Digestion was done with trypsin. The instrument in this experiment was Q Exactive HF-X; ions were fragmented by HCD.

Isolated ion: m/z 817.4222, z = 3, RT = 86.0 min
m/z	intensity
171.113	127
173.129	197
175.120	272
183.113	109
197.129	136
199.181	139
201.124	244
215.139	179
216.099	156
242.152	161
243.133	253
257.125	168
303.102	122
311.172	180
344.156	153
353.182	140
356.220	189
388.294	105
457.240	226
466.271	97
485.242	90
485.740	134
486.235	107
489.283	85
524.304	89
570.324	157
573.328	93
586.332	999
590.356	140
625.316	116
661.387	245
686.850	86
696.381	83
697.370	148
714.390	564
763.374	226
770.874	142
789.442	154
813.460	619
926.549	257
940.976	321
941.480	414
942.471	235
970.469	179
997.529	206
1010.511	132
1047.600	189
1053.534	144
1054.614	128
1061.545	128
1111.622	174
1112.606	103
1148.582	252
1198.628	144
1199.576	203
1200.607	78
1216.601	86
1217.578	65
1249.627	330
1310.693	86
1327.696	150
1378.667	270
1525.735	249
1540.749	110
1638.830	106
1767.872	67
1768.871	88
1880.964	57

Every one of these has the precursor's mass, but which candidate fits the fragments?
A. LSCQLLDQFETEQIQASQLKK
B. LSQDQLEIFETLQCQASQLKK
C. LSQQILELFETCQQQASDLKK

Choice C (LSQQILELFETCQQQASDLKK). Totals of matched b and y ions: 2 for A, 3 for B and 19 for C.

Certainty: firm, 99%
What each peak is: a2 = 173.129, b2-H2O = 183.113, b2 = 201.124, b3-H2O = 311.172, internal-SQQ = 344.156, internal-ILE = 356.220, y3 = 388.294, b4 = 457.240, b5 = 570.324, y5-NH3 = 573.328, y5 = 590.356, y11²⁺ = 625.316, y6 = 661.387, y13²⁺ = 763.374, y7 = 789.442, y16²⁺ = 940.976, y16²⁺ iso1 = 941.480, y17²⁺ = 997.529, y18²⁺ = 1061.545, y10 = 1148.582, y11 = 1249.627, y12 = 1378.667, y13 = 1525.735, y14 = 1638.830, y15 = 1767.872, y15 iso1 = 1768.871, y16 = 1880.964